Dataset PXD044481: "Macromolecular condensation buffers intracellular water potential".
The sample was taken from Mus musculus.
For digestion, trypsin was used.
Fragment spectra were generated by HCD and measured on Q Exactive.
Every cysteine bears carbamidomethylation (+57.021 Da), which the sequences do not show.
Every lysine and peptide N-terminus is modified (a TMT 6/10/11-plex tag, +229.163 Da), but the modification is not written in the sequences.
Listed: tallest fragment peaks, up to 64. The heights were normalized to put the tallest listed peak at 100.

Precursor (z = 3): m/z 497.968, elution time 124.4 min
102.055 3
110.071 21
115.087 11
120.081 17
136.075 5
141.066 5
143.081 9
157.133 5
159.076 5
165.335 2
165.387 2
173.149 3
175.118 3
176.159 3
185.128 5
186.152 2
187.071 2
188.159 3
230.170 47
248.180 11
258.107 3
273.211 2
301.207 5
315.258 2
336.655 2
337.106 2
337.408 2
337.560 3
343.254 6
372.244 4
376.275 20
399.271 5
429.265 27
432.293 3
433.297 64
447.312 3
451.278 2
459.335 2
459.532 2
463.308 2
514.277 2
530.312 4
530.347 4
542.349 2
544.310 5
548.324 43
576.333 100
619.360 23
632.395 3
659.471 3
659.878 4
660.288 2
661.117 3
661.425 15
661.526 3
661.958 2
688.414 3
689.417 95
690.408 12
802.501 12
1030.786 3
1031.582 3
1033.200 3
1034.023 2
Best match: AAGFLLAADGK
Posterior probability: 99%
Modified residues: only the fixed ones
Monoisotopic mass: 1490.8863 Da
Matched intensity: 76%
Bond coverage: 10 of 10
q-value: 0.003
Source protein: Fibulin-2 (Fbln2, P37889)
Protein's organism: Mus musculus
Precursor neutral mass: 1490.882 Da
Order not shown by the fragments: none
Peaks accounted for: y1+ at 376.275; y2+ at 433.297; y3+ at 548.324; y4+ at 619.360; b1+ at 301.207; b2+ at 372.244; b3+ at 429.265; b4+ at 576.333; b5+ at 689.417; b6+ at 802.501; y3-H2O+ at 530.312; a1+ at 273.211; a5+ at 661.425; internal-AA-CO at 115.087; internal-AA at 143.081; internal-LA-CO at 157.133; internal-AD-CO at 159.076; internal-LA at 185.128; internal-AD at 187.071; internal-AAD at 258.107; F immonium at 120.081; whole tag at 230.170